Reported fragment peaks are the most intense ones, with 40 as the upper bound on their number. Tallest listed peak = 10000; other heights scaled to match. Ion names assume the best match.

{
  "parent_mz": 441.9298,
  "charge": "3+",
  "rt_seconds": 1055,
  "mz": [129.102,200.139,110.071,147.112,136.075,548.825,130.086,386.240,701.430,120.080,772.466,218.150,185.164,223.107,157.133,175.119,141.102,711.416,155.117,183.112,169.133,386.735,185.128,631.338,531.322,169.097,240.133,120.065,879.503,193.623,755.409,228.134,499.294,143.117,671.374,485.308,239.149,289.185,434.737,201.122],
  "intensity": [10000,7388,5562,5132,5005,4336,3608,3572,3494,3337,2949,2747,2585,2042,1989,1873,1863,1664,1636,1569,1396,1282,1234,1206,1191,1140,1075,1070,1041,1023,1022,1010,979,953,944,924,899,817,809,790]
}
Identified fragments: 129.102 (y1-18) | 130.086 (y1-17) | 147.112 (y1) | 193.623 (y4^2+) | 200.139 (a2) | 201.122 (y2-17) | 218.150 (y2) | 228.134 (b2) | 240.133 (internal-APA) | 289.185 (y3) | 386.240 (y4) | 499.294 (y10^2+) | 548.825 (y11^2+) | 631.338 (y7)
Likeliest peptide: NIVRPISSAPAAK, probability 99%
Modifications: none; Molecular formula: C58H102N18O17; Calculated monoisotopic mass: 1322.7670 Da; Mass error: +0.4 ppm; Intensity explained: 47%; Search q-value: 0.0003; Order taken from the database: N1-I2, R4-I6, S7-A9

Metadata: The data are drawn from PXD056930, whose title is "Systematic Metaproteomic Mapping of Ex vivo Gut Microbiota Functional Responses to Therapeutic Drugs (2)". Sample details: organism: human gut metagenome; material: feces (ex vivo cultured gut microbiota). The digest was prepared with trypsin. Instrument = Orbitrap Exploris 480; fragmentation = HCD.